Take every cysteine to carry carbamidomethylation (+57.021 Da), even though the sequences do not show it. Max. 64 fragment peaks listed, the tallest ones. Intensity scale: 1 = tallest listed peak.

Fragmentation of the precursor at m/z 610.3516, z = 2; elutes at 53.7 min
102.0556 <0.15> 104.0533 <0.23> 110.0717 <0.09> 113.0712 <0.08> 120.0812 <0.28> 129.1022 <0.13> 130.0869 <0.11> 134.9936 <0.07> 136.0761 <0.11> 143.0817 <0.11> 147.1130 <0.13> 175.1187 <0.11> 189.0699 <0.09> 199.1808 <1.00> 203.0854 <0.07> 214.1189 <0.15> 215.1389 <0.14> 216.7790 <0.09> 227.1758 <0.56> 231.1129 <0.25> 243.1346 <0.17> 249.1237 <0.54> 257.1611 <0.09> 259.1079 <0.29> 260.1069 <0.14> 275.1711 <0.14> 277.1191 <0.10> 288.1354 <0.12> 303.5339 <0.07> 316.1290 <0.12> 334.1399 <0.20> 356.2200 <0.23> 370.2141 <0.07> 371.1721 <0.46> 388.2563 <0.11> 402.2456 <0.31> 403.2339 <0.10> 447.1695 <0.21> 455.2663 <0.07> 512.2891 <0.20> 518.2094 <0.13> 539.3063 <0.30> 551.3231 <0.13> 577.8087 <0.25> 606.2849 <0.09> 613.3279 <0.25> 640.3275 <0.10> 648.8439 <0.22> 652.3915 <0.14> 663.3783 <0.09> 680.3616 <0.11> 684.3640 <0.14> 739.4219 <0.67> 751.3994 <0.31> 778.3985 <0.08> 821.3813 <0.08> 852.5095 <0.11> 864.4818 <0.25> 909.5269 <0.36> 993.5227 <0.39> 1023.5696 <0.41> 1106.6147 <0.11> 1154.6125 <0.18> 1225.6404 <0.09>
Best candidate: ILEIAEYIQK
Match probability: 0.99
Modified residues: none; Cleavages seen: 9 of 9; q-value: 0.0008; From protein: 3-deoxy-7-phosphoheptulonate synthase (aroF, A0ABT6TCX7); Residues whose order the peaks leave open: none
Marked peaks: y1 = 147.1130, y2 = 275.1711, y3 = 388.2563, y4 = 551.3231, y5 = 680.3616, y6 = 751.3994, y7 = 864.4818, y8 = 993.5227, y9 = 1106.6147, b2 = 227.1758, b3 = 356.2200, y1-H2O = 129.1022, y1-NH3 = 130.0869, y2-H2O = 257.1611, a2 = 199.1808, Imm-E = 102.0556, Imm-Y = 136.0761

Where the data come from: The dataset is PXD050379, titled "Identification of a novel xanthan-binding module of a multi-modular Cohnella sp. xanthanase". Sample source (organism): Cohnella sp. Recorded for this sample: strain: 56 VKM B-36720; genome: JAZDQE000000000; material: culture supernatant (secretome); extract: in-gel tryptic digest. Proteolysis: trypsin. Instrument: Q Exactive HF (fragmentation by HCD).